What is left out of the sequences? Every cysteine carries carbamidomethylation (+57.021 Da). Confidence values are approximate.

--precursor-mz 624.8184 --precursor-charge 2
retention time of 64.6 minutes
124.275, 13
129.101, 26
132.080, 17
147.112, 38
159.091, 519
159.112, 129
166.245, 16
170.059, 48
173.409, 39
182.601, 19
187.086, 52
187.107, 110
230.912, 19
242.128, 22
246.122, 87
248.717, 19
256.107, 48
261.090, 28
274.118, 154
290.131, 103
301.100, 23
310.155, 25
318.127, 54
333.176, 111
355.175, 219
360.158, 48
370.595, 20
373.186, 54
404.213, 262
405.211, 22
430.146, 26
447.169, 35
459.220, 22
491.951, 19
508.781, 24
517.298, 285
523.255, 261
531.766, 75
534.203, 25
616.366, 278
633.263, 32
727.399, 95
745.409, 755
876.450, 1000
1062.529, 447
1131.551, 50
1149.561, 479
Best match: VSWMEVLAGEK
Assignment confidence: 99%
Mods: none
Elemental formula: C56H89N13O17S
Precursor mass error: +0.2 ppm
Intensity explained: 93%
Bonds covered: 9 of 10
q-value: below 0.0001
Organism: Ferrimicrobium acidiphilum
Order not shown by the fragments: G9-E10
Matched peaks: y1 at 147.112 | y3 at 333.176 | y4 at 404.213 | y5 at 517.298 | y6 at 616.366 | y7 at 745.409 | y8 at 876.450 | y9 at 1062.529 | y9²⁺ at 531.766 | y10 at 1149.561 | b2 at 187.107 | b3 at 373.186 | b5 at 633.263 | y1-H2O at 129.101 | y7-H2O at 727.399 | y9-NH3²⁺ at 523.255 | y10-H2O at 1131.551 | b3-H2O at 355.175 | a2 at 159.112 | SW-CO internal at 246.122 | SW-H2O internal at 256.107 | ME internal at 261.090 | SW internal at 274.118 | WM-CO internal at 290.131 | WM internal at 318.127 | MEV internal at 360.158 | WME internal at 447.169 | SWME internal at 534.203 | Imm-W at 159.091

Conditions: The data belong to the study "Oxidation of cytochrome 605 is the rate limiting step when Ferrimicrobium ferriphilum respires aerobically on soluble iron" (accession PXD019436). The sample material stems from Ferrimicrobium acidiphilum DSM 19497. Digestion protease: trypsin. These are HCD spectra acquired on Orbitrap Fusion.